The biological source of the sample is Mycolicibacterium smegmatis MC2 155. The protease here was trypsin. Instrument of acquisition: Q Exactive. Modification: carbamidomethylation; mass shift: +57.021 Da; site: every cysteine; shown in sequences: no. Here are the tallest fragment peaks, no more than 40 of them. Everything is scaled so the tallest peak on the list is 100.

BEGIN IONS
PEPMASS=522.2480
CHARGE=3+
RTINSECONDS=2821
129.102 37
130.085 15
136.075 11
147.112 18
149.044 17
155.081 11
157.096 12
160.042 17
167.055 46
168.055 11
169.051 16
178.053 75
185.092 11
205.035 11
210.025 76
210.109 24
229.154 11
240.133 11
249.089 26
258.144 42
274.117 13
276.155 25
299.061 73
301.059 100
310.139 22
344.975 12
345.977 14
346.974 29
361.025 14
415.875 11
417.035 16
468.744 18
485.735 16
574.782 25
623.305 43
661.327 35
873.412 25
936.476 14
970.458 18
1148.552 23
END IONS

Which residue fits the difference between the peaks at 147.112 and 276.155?
Gap of 129.043 observed, consistent with residue mass 129.043 for glutamate (E).

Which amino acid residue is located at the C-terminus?
Lysine, symbol K.

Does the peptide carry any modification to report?
Yes. Modification entry: oxidation on M1.

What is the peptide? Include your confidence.
M(+15.99)TAPPDLREFDEK
Estimated probability: 99%

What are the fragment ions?
129.102 y1-H2O | 130.085 y1-NH3 | 147.112 y1 | 185.092 b2-CH4SO | 249.089 b2 | 258.144 y2-H2O | 276.155 y2 | 310.139 int. PPD | 415.875 y10+++ | 468.744 y7++ | 574.782 y9++ | 623.305 y10++ | 936.476 y7 | 1148.552 y9